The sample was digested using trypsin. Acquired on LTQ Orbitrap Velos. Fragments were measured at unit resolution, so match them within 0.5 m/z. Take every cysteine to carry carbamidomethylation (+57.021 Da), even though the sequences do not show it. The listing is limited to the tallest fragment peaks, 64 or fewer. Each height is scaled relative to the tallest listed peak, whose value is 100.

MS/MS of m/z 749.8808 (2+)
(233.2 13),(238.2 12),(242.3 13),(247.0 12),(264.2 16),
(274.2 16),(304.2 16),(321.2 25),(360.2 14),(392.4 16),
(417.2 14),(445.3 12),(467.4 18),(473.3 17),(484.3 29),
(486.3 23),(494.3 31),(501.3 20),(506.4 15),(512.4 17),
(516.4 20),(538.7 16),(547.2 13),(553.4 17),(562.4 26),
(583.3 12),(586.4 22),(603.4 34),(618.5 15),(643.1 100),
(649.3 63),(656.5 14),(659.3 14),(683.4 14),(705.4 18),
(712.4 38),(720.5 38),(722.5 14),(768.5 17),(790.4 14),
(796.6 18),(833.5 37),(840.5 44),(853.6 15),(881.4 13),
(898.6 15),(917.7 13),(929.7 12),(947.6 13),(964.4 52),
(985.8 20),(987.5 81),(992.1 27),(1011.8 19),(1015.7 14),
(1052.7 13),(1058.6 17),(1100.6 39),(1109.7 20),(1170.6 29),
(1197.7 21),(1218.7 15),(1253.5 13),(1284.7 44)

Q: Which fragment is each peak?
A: 304.2 y3-NH3, 321.2 y3, 484.3 y4, 494.3 b5-H2O or y8(2+), 512.4 b5, 583.3 y5, 643.1 y11(2+), 659.3 b6, 712.4 y6, 840.5 y7, 898.6 b8-H2O, 987.5 y8, 1100.6 y9, 1170.6 y10-NH3, 1284.7 y11

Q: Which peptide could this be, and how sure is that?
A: {"VDPSLFQEVYSSK": 0.99}